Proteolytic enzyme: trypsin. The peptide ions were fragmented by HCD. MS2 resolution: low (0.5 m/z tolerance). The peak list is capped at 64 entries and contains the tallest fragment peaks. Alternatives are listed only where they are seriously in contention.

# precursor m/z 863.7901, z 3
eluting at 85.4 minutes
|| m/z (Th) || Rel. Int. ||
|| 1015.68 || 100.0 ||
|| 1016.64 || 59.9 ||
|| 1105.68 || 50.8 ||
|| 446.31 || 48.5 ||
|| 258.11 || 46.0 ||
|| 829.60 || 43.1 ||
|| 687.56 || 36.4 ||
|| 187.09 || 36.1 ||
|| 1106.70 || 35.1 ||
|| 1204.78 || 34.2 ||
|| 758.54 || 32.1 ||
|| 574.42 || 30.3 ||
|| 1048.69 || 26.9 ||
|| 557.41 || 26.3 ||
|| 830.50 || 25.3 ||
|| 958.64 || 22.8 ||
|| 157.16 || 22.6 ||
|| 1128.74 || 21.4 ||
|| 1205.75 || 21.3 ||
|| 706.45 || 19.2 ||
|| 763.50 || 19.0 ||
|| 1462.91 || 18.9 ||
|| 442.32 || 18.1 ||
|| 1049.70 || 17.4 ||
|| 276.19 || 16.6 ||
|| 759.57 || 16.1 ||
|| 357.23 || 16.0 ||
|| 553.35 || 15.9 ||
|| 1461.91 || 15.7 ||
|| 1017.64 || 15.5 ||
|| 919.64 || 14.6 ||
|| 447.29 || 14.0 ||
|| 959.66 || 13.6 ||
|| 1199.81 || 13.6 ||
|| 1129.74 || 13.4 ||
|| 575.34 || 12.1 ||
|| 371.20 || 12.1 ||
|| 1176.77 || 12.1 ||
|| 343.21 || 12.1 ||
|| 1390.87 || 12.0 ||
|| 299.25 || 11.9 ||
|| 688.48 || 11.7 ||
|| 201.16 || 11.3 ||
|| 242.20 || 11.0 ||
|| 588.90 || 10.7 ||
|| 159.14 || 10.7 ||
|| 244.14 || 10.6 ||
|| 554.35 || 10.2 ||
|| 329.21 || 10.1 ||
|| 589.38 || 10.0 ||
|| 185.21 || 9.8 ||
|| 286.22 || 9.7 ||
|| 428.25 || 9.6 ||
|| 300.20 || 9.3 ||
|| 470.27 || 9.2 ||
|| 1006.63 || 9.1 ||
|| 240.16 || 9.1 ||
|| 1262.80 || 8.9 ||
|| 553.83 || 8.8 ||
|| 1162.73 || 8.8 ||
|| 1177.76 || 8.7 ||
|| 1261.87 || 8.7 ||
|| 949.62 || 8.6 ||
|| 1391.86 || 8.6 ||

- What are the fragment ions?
  - 276.19: y2
- 446.31: y4
- 574.42: y5
- 687.56: y6
- 758.54: y7
- 829.60: y8
- 958.64: y9
- 1015.68: y10
- 1128.74: y11
- 1199.81: y12
- 157.16: b2
- 286.22: b3
- 357.23: b4
- 470.27: b5
- 706.45: b7
- 763.50: b8
- 919.64: b10
- 1048.69: b11
- 1105.68: b12
- 553.35: b12²⁺
- 1204.78: b13
- 1261.87: b14
- 1390.87: b15
- 1461.91: b16
- 557.41: y5-NH3
- 258.11: a3
- 447.29: y4 M+1
- 575.34: y5 M+1
- 759.57: y7 M+1
- 830.50: y8 M+1
- 959.66: y9 M+1
- 1016.64: y10 M+1
- 1049.70: b11 M+1
- 1106.70: b12 M+1
- 1129.74: y11 M+1
- 1205.75: b13 M+1
- 1391.86: b15 M+1

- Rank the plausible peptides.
  VGEAIVHGVGEGVGEALGEAAIQGIEK
Assignment confidence: very high